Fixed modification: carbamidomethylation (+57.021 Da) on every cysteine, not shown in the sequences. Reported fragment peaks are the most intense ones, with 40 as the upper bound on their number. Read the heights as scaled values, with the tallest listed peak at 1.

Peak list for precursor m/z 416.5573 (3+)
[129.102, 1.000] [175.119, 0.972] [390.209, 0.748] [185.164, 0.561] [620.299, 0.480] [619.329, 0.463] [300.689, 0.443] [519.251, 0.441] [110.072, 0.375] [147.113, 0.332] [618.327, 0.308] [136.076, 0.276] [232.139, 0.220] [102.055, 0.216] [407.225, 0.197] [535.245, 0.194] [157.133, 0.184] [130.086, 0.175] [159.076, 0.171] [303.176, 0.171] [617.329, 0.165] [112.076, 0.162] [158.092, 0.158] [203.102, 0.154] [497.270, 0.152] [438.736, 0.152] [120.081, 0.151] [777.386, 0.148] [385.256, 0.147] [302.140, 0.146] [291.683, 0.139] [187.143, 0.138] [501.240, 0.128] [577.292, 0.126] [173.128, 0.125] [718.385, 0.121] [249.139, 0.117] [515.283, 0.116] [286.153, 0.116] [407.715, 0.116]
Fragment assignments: 175.119 -> y1, 232.139 -> y2, 303.176 -> y3, 390.209 -> y4, 519.251 -> y5, 620.299 -> y6, 515.283 -> b4, 158.092 -> y1-NH3, 286.153 -> y3-NH3, 501.240 -> y5-H2O, 302.140 -> y6-NH3^2, 497.270 -> b4-H2O, 249.139 -> b4-H2O^2, 102.055 -> immonium E
Best match: KK(fo)ETITESAGR (uncertain); alternatively KKET(fo)ITESAGR (outside chance); alternatively (fo)-KKETITESAGR (outside chance)
The peaks do not settle the modification site.
Taxon: Mus musculus

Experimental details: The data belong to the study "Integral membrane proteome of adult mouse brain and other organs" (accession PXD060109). Taxonomy: Mus musculus. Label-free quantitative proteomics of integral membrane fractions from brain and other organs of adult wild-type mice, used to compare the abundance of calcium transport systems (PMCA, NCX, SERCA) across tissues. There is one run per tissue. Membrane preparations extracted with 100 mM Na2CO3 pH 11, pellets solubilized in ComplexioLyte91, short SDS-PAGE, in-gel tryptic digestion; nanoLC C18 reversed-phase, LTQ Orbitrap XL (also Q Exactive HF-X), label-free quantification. The sample: genotype: wild type; material: skeletal muscle; extract: integral membrane fraction (carbonate-extracted); time: adult. Digest: trypsin.